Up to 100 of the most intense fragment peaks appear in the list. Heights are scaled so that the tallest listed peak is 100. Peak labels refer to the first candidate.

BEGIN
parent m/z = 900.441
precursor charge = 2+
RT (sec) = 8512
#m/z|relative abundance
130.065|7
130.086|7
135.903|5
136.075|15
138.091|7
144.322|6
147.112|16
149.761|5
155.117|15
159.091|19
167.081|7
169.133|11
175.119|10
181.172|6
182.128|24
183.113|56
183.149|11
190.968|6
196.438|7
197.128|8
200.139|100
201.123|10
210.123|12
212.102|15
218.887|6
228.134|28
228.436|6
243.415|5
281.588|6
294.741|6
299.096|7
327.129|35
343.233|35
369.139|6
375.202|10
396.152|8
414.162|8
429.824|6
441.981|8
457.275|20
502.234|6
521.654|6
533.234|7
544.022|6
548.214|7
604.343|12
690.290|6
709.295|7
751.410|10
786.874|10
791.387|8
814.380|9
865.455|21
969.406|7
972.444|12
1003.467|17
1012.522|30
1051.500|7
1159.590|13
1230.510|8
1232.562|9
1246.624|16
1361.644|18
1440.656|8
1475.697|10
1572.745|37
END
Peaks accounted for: y1 +K at 147.112, y3 +PV at 343.233, y4 +N at 457.275, y5 +F at 604.343, y6 +F at 751.410, y7 +N at 865.455, y8 +F at 1012.522, y9 +F at 1159.590, y10 +S at 1246.624, y11 +D at 1361.644, y12 +N at 1475.697, y13 +P at 1572.745, y13++ at 786.874, b2 +QV at 228.134, y1-NH3 at 130.086, b2-H2O at 210.123, a2 at 200.139, int(VP-CO) at 169.133, int(VP) at 197.128, int(PN) at 212.102, int(PND) at 327.129, int(PNDS) at 414.162
Hits:
* QVPNDSFFNFFNPVK (99%)
Molecular formula: C86H118N20O23
Calculated monoisotopic mass: 1798.8679 Da
Bonds covered: 12 of 14
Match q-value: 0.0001
Source protein: Nucleosome assembly protein 1-like 4a (nap1l4a, A0A671XFZ9)
Species: Sparus aurata
Precursor neutral mass: 1798.867 Da

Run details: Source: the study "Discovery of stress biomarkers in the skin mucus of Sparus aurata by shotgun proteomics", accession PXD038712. The sample comes from Sparus aurata. Recorded for this sample: material: skin mucus; treatment: hypoxia. Proteolysis: trypsin. Spectrometer: Q Exactive.